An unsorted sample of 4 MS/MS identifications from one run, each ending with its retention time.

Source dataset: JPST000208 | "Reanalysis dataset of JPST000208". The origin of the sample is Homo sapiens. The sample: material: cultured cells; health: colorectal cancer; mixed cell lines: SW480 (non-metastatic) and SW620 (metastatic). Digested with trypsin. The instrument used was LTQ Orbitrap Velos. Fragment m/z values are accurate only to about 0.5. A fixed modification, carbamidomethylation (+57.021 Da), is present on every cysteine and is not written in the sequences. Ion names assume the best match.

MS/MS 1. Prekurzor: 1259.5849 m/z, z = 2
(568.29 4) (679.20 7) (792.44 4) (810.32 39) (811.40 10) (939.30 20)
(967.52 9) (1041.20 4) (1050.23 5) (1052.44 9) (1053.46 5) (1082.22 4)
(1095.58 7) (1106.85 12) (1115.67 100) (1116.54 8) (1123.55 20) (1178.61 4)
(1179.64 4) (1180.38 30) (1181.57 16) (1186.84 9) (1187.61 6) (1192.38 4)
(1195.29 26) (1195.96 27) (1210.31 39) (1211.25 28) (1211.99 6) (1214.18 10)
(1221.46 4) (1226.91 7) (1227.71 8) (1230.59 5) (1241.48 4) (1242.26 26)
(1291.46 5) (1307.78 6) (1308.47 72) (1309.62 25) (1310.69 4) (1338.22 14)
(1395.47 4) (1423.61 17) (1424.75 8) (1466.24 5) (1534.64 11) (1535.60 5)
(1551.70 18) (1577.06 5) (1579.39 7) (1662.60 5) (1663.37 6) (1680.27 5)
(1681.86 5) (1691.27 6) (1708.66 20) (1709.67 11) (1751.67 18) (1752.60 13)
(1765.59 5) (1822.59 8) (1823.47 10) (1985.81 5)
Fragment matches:
b5-NH3+: 679.20
y7+: 810.32
y7+ isotope: 811.40
y8+: 939.30
b8+: 967.52
y9+: 1052.44
y9+ isotope: 1053.46
b9+: 1095.58
y20++: 1115.67
y10+: 1123.55
y11+: 1180.38
y11+ isotope: 1181.57
b10-H2O+: 1192.38
y21++: 1195.96
b10+: 1210.31
b10+ isotope: 1211.25
y12-NH3+: 1291.46
y12+: 1308.47
y12+ isotope: 1309.62
b12+: 1395.47
y13+: 1423.61
y13+ isotope: 1424.75
y14-NH3+: 1534.64
y14-NH3+ isotope: 1535.60
y14+: 1551.70
y15-H2O+: 1662.60
b15+: 1708.66
b15+ isotope: 1709.67
y16+: 1751.67
y16+ isotope: 1752.60
b16+: 1765.59
y17+: 1822.59
y17+ isotope: 1823.47
y18+: 1985.81
Candidate sequences:
#1 KCPFYAAEQDKGALEGSSCPFR: very high, 99%
RT: 41.1 min

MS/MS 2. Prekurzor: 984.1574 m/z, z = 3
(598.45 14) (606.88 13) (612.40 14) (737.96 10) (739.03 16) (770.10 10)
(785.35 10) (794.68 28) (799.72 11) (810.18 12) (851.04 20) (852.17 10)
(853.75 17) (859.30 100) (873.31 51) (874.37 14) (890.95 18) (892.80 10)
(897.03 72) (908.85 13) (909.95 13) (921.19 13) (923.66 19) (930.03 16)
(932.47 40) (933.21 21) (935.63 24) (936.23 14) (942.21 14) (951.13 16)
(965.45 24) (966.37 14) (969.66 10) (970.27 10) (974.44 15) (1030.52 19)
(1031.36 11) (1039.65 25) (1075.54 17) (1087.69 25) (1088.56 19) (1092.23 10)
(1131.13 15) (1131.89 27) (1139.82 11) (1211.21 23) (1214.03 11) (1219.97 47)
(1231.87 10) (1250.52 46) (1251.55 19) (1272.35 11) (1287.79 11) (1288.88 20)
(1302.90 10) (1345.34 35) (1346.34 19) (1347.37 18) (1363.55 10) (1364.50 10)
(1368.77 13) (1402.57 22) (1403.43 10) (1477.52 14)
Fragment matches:
b12++: 737.96
y12++: 739.03
b14++: 851.04
y21+++: 859.30
y7+: 873.31
y7+ isotope: 874.37
y22+++ or b22+++: 897.03
b15++ or y15++: 932.47
y8+: 974.44
b17++: 1039.65
y18++: 1075.54
y19++: 1139.82
y20++: 1219.97
y10+: 1250.52
y10+ isotope: 1251.55
b22++: 1345.34
y11+: 1363.55
y11+ isotope: 1364.50
b23++: 1402.57
Candidate sequences:
#1 YVLHCQGTEEEKILYLTPEQEKDK: very high, 99%
RT: 41.8 min

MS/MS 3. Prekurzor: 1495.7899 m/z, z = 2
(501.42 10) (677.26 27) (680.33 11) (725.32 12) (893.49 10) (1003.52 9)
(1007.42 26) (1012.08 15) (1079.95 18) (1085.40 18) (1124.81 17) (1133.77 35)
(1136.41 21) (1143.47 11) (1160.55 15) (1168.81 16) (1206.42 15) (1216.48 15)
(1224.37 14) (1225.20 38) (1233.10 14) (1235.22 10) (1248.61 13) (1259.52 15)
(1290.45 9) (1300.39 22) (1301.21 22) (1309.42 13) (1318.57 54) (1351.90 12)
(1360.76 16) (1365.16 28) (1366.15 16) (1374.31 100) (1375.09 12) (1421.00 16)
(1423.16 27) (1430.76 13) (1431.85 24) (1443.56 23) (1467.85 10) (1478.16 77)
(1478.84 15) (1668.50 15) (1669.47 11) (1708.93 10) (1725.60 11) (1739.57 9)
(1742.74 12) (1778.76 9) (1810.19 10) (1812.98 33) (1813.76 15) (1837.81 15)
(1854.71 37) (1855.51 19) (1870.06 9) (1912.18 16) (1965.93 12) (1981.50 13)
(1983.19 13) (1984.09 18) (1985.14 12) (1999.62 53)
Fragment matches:
b8+: 725.32
y10+: 1007.42
y23++: 1133.77
y11+: 1136.41
b13-H2O+: 1160.55
y25++: 1233.10
b14-NH3+: 1248.61
y27++: 1318.57
b29++: 1374.31
y14+: 1443.56
y17+: 1725.60
y18+: 1812.98
b20-NH3+: 1837.81
b20+: 1854.71
b21-H2O+: 1965.93
b21+: 1984.09
b21+ isotope: 1985.14
Candidate sequences:
#1 GGQIGLQAPGLSVSGPQGHLESGSGKVTFPK: very high, 99%
RT: 49.1 min

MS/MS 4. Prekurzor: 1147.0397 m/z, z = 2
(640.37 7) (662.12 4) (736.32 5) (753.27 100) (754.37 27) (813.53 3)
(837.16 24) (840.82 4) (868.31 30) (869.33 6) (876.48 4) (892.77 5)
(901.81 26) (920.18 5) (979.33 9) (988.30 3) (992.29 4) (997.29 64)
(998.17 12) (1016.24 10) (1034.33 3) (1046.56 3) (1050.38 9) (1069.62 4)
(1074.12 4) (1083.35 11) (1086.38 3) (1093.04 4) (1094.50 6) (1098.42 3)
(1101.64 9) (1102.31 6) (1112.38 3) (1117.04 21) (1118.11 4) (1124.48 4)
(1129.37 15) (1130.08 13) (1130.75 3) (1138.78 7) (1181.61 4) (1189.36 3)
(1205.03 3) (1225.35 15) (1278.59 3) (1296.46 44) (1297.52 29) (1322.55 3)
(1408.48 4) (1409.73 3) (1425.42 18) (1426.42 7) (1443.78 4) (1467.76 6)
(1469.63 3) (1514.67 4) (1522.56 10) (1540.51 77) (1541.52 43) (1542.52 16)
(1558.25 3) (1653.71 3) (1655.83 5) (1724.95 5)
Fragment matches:
y6+: 753.27
y6+ isotope: 754.37
y13++: 837.16
y7+: 868.31
y7+ isotope: 869.33
y14++: 901.81
y8-H2O+: 979.33
y8+: 997.29
y8+ isotope: 998.17
b9-H2O+: 1050.38
y17++: 1083.35
y9+: 1112.38
y10+: 1225.35
b11-H2O+: 1278.59
b11+: 1296.46
b11+ isotope: 1297.52
b12-NH3+: 1408.48
b12+: 1425.42
b12+ isotope: 1426.42
b13-H2O+: 1522.56
b13+: 1540.51
b13+ isotope: 1541.52
b14+: 1653.71
Candidate sequences:
#1 GAFSEEYKRLDEDLAAYCR: very high, 99%
RT: 61.2 min